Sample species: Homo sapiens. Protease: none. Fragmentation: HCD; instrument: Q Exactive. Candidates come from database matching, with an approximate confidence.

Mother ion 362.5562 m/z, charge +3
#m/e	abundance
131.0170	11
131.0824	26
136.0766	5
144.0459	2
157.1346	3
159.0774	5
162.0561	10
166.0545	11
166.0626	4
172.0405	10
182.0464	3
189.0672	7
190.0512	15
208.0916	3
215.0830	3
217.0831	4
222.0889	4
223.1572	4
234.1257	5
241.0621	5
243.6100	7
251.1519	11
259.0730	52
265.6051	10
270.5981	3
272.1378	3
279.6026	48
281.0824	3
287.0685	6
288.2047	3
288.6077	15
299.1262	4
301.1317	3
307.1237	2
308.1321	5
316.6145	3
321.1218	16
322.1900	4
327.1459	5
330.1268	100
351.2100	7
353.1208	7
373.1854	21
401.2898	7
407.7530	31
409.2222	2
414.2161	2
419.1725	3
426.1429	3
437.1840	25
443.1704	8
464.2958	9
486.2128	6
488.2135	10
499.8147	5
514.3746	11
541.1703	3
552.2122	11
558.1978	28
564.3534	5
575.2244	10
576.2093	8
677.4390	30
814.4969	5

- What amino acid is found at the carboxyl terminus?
  Leucine or isoleucine, written L/I.

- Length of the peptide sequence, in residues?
  9 residues.

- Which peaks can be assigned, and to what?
  288.20 is y2 +RI | 401.29 is y3 +L | 514.37 is y4 +I | 677.44 is y5 +Y | 814.50 is y6 +H | 407.75 is y6(2+) | 464.30 is y7(2+) +L | 499.81 is y8(2+) +A | 159.08 is b2 +SA | 409.22 is b4 +LH | 131.08 is a2 | 136.08 is imm. Y

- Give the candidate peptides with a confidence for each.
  {"SALHYILRI": "99%"}

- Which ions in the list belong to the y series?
  y2, y3, y4, y5, y6, y7 and y8.

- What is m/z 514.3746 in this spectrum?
  m/z 514.3746 is assigned as y4, that is, the last 4 residues (ILRI), charge 1+.

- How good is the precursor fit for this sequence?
  With a calculated m/z of 362.5537, the error comes to +6.9 ppm.

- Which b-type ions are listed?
  b2 and b4.